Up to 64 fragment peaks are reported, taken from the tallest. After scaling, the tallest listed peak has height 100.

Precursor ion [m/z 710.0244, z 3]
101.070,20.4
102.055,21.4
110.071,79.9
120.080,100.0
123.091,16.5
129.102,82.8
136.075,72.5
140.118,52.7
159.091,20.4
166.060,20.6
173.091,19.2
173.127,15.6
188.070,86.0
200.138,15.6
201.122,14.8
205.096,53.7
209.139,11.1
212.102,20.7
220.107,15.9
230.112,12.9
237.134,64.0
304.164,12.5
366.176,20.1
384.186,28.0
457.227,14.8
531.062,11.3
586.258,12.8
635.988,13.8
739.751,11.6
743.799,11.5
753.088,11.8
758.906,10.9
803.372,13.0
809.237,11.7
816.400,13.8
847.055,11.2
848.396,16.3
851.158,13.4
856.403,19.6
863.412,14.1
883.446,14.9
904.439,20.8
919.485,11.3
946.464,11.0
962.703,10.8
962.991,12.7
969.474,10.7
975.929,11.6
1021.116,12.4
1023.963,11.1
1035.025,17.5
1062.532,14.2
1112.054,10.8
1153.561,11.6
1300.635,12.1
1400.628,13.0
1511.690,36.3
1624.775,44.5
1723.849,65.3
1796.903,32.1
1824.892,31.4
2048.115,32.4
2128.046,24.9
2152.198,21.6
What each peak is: 205.096: y1 | 304.164: y2 | 946.464: y15 2+ | 237.134: b2 | 366.176: b3 | 212.102: b4 2+ | 586.258: b5 | 1511.690: b12 | 1624.775: b13 | 1723.849: b14 | 1824.892: b15 | 904.439: b15-NH3 2+ | 209.139: a2 | 1796.903: a15 | 2128.046: p | 173.127: VT-CO internal | 201.122: VT internal | 102.055: immonium E | 110.071: immonium H | 120.080: immonium F | 136.075: immonium Y | 159.091: immonium W
Likeliest peptide: VHEGYKFMFDEKLVTVW
Probability: 99%
Precursor mass error: +0.7 ppm
Matched intensity: 50%
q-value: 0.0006
Protein: Serine/threonine-protein phosphatase (PPP6C, Q2KIC7)
Organism: Bos taurus
Neutral mass: 2127.051 Da

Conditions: In terms of species, the sample is from Bos taurus. The peptides were analyzed without enzymatic digestion.